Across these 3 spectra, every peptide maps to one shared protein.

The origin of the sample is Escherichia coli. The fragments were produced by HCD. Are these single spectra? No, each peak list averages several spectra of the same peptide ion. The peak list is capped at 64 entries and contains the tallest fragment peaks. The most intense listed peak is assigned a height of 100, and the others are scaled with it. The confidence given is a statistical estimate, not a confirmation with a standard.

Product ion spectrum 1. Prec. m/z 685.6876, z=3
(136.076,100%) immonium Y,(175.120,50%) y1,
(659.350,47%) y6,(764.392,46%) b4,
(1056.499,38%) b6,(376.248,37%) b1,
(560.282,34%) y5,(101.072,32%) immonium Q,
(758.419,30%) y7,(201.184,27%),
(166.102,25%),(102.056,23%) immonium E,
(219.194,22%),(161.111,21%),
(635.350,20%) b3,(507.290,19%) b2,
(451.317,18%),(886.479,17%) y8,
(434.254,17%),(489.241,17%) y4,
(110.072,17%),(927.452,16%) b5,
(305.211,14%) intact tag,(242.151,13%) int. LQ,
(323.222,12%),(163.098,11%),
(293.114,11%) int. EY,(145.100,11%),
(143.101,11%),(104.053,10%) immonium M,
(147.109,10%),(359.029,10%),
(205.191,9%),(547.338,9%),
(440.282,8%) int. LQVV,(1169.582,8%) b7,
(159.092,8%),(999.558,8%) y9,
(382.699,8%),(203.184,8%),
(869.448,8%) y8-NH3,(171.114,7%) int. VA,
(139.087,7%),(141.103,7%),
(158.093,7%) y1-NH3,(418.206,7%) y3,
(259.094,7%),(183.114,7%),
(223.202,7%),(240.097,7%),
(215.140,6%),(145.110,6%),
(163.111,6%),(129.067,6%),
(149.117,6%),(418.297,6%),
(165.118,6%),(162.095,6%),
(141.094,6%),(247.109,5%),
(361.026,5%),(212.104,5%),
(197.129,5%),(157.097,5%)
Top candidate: (+304.21)-AMQEYELQVVAAQDR [almost certain]

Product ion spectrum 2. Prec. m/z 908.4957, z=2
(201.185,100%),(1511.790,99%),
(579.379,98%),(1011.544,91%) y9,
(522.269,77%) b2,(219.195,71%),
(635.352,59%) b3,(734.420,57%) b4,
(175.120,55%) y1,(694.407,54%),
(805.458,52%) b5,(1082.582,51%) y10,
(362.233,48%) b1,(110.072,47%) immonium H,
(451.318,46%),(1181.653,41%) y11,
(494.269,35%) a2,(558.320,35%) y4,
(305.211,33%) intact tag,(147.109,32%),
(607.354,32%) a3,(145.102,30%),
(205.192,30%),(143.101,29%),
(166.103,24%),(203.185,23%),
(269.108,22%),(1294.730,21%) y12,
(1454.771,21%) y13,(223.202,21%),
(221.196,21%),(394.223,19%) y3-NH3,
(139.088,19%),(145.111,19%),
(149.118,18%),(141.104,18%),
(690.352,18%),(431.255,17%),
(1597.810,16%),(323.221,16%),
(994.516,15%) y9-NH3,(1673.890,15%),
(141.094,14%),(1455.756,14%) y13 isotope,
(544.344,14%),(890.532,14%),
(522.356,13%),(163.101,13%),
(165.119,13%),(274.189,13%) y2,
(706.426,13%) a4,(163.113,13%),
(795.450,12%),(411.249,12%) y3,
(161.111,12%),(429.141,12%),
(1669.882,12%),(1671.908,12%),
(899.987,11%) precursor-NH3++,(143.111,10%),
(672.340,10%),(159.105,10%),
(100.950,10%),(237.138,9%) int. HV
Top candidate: (+304.21)-GC(+57.02)IVAPGVAEFHVR [almost certain]

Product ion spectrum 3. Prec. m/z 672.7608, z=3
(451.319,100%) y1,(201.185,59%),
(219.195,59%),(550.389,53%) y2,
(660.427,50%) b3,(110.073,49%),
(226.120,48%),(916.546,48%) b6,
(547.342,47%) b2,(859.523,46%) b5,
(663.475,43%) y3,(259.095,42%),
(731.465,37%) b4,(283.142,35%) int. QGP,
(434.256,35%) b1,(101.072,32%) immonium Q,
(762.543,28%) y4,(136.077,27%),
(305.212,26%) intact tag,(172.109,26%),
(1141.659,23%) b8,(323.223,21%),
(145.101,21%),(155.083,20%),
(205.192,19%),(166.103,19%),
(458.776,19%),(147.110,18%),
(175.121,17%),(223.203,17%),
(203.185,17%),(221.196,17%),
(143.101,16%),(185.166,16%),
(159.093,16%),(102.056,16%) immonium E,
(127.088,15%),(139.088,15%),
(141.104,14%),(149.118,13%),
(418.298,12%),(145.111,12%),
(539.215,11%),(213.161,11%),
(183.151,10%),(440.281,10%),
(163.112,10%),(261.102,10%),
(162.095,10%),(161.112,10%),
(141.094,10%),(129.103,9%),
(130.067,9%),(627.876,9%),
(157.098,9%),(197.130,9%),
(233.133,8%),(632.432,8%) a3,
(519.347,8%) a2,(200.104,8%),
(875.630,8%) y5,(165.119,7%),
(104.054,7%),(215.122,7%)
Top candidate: (+304.21)-ELIAQGPQIVLVK(+304.21) [almost certain]

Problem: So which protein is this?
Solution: Pyridoxal kinase PdxY (pdxY, P77150).

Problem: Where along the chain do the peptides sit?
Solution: GCIVAPGVAEFHVR (121-134), ELIAQGPQIVLVK (170-182), AMQEYELQVVAAQDR (260-274).

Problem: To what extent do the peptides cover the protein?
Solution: Out of 287 residues, 42; that is 15%.